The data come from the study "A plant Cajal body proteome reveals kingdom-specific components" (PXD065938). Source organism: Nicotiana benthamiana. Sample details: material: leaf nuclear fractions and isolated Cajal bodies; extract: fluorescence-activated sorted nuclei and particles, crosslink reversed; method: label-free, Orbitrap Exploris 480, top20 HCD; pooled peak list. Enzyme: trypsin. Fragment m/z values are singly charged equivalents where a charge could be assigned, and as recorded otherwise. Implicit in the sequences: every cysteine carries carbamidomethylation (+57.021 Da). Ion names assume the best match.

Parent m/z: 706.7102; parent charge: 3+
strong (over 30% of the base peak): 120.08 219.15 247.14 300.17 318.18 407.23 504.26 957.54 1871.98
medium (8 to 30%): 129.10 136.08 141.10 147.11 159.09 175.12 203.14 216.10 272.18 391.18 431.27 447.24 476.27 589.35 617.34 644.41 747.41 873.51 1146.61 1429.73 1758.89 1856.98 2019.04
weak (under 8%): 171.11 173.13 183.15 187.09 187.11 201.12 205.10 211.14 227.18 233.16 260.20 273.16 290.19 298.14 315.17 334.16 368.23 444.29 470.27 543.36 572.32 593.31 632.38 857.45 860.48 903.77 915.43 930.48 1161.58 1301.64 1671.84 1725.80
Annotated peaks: y1 147.11; y2 260.20; y5 632.38; y6 747.41; y7 860.48; y8 957.54; y11 1301.64; y12 1429.73; y14 1671.84; y15 1758.89; y16 1871.98; y17 2019.04; b2 247.14; b10 1161.58; y1-H2O 129.10; y8-H2O 2+ 470.27; a2 219.15; F immonium 120.08
Plausible peptides:
- VFLSEIKDDNPIDCLVIK - secure
Mods: only the fixed ones; Chemical formula: C95H156N22O30S; Calculated mass: 2117.1078 Da; Precursor error: +0.4 ppm; Bond coverage: 12 of 17; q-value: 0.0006; Source protein: DNA (cytosine-5-)-methyltransferase (cmt3b, X5JTY0); Position in protein: 254-271; Neutral mass: 2117.109 Da; Stretches of unproven order: E5-I6, D8-N10, C14-V16